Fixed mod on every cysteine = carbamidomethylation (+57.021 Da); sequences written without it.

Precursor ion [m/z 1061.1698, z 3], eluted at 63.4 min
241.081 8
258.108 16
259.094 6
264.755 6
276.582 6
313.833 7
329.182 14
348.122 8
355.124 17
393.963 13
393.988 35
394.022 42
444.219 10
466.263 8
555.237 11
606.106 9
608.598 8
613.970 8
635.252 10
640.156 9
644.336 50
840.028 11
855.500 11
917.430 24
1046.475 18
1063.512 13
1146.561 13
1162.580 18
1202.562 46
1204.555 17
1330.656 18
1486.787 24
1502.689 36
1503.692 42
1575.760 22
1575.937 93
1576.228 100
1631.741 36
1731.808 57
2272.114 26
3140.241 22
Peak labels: 444.219 y4+ | 644.336 y6+ | 917.430 y9+ | 1046.475 y10+ | 1202.562 y12+ | 1330.656 y13+ | 1631.741 y16+ | 329.182 b3+ | 555.237 b5-NH3+
Match: SLQENEEVEFFVVEGDKGVEASDVTGPDR, 90%
Chemical formula: C136H209N35O53
Precursor mass error: +4.4 ppm
Bonds covered: 8 of 28
Organism: Schistosoma mansoni
Measured neutral mass: 3180.488 Da
Stretches of unproven order: S1-Q3, E4-V13, E14-D16, G18-V19, A21-D23, V24-T25, G26-R29

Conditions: The sample was obtained from Schistosoma mansoni. Sample conditions: material: esophageal fragment; time: adult, 45 days after mouse infection. The digesting enzyme was trypsin.